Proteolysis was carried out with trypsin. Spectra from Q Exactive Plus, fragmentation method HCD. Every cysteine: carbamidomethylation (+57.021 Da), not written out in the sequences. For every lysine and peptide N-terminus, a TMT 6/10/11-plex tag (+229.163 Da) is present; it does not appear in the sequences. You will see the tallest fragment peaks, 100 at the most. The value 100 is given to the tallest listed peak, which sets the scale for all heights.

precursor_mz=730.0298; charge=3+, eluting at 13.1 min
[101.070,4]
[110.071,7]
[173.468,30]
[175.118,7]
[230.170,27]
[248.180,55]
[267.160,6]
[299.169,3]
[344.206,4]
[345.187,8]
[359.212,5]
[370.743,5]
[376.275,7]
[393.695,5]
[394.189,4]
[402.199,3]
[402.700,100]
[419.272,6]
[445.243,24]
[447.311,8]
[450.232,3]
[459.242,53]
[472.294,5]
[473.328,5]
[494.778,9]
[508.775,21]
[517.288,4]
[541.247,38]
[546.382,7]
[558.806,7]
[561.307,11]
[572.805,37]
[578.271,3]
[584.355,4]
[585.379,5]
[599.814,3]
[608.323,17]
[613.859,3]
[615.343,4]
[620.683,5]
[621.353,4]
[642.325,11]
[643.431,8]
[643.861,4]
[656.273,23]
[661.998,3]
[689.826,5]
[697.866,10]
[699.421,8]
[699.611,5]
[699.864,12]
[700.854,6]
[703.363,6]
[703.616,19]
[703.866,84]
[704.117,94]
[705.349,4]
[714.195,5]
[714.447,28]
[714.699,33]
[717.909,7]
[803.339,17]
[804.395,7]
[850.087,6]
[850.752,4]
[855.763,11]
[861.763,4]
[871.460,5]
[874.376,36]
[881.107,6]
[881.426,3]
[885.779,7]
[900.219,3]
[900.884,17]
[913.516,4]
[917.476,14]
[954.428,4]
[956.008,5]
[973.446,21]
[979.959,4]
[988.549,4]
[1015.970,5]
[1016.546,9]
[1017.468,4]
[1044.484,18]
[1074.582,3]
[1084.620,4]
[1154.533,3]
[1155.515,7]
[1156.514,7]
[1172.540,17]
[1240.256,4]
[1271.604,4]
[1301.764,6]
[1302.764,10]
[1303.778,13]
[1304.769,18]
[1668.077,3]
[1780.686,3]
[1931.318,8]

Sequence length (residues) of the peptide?
Length: 18 residues.

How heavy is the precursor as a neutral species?
A neutral mass of 2187.068 Da follows from (m/z − 1.00728) × 3.

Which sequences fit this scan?
HGHQDLVQAVAFN(+0.98)GHGDR (confident)

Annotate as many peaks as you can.
402.70 b5^2+
459.24 b6^2+
541.25 y5
572.81 b8^2+
874.38 y8
230.17 whole tag
656.27 y6
973.45 y9
508.78 b7^2+
1044.48 y10
1172.54 y11
608.32 b9^2+
803.34 y7
917.48 b6
561.31 b3
1016.55 b7
345.19 b4^2+
110.07 imm(H)
804.40 b5
1156.51 y11-NH3 isotope
175.12 y1
1155.52 y11-NH3
393.70 b5-H2O^2+
101.07 imm(Q)
1271.60 y12
988.55 a7
394.19 b5-NH3^2+
1154.53 y11-H2O
299.17 int. VQA
450.23 b6-H2O^2+
599.81 b9-NH3^2+

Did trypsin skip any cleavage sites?
No missed cleavages.